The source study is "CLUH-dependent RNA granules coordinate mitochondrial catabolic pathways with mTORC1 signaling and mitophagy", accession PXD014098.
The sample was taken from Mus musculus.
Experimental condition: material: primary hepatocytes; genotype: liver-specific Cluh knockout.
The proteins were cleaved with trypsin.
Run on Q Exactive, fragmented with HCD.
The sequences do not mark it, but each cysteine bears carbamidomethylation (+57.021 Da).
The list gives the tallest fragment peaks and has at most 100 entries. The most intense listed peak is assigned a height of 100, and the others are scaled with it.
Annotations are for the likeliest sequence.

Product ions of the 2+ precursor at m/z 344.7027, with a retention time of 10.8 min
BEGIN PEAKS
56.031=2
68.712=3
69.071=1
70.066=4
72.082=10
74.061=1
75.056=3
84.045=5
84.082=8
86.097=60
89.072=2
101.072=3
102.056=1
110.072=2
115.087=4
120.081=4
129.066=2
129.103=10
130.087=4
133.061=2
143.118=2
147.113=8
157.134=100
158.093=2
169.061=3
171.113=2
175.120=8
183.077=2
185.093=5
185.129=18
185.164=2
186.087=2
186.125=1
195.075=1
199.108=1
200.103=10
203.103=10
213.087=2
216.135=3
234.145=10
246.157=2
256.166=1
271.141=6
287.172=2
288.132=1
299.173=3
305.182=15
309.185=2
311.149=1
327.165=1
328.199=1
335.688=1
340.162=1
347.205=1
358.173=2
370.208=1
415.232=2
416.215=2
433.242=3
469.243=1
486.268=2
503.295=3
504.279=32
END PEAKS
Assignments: y(1) +K at 147.113 | y(2) +S at 234.145 | y(3) +A at 305.182 | y(4) +Q at 433.242 | y(5) +A at 504.279 | y(6)^2+ +I at 309.185 | b(2) +AI at 185.129 | b(3) +A at 256.166 | y(1)-H2O at 129.103 | y(1)-NH3 at 130.087 | y(2)-H2O at 216.135 | y(3)-H2O at 287.172 | y(4)-H2O at 415.232 | y(4)-NH3 at 416.215 | y(5)-H2O at 486.268 | a(2) at 157.134 | internal AQ at 200.103 | internal AQA at 271.141 | internal AQAS at 358.173 | Imm-Q-NH3 at 84.045 | Imm-K-NH3 at 84.082 | Imm-L/I at 86.097 | Imm-Q at 101.072
Candidates:
1) AIAQASK [almost certain, 99%]
Chemical formula: C29H53N9O10
Error: -1.0 ppm
Share of listed intensity explained: 75%
Cleavages seen: 6 of 6
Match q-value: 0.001
Protein: NADH dehydrogenase [ubiquinone] 1 alpha subcomplex subunit 9, mitochondrial (Ndufa9, Q9DC69)
Residues: 151-157